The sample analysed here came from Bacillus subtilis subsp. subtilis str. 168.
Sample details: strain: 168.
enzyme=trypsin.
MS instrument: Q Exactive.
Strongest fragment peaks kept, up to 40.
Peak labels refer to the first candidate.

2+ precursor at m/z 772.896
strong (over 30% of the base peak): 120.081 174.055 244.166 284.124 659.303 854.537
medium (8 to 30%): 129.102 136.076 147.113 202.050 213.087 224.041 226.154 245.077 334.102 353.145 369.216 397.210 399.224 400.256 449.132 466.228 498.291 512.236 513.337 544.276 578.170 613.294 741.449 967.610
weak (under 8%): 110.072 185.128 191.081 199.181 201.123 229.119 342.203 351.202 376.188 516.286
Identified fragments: 244.17 = y2, 854.54 = y8, 147.11 = y1, 400.26 = y4, 129.10 = y1-H2O, 741.45 = y7, 449.13 = b3, 226.15 = y2-H2O, 399.22 = int(DILG), 334.10 = b2, 578.17 = b4, 967.61 = y9, 513.34 = y5, 342.20 = int(LLD), 191.08 = a1
Best candidate: W[Dioxidation]DDELLDILGVPK [probable, 90%]
Precursor neutral mass: 1543.777 Da